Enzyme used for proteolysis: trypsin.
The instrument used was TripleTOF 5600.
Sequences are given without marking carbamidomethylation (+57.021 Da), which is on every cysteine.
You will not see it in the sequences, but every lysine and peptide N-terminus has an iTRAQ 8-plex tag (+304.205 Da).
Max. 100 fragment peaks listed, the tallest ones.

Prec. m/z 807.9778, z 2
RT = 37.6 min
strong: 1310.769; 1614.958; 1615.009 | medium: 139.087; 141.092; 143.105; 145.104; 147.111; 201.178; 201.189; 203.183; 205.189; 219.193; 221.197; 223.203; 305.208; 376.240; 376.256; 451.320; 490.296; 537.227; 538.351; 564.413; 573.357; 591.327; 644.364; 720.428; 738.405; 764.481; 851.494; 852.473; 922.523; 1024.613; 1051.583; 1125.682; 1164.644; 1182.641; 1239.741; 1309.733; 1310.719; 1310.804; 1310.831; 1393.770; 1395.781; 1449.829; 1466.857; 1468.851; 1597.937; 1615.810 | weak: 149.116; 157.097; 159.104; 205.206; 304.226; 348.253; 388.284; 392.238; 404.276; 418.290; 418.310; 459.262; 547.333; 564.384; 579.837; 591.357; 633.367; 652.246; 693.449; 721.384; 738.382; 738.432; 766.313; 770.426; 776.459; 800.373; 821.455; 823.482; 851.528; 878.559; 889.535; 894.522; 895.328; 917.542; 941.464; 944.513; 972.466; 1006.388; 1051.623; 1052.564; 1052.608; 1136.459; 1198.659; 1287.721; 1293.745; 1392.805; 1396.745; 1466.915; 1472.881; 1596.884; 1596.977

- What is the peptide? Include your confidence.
  ANTFIAELK
ID confidence: confident, 99%
Runners-up: none close

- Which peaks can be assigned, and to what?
  348.253 [a1], 376.256 [b1], 451.320 [y1], 490.296 [b2], 564.413 [y2], 693.449 [y3], 721.384 [b4-NH3], 738.405 [b4], 764.481 [y4], 851.494 [b5], 922.523 [b6], 1051.583 [b7], 1125.682 [y7], 1164.644 [b8], 1239.741 [y8]

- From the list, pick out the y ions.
  y1, y2, y3, y4, y7 and y8.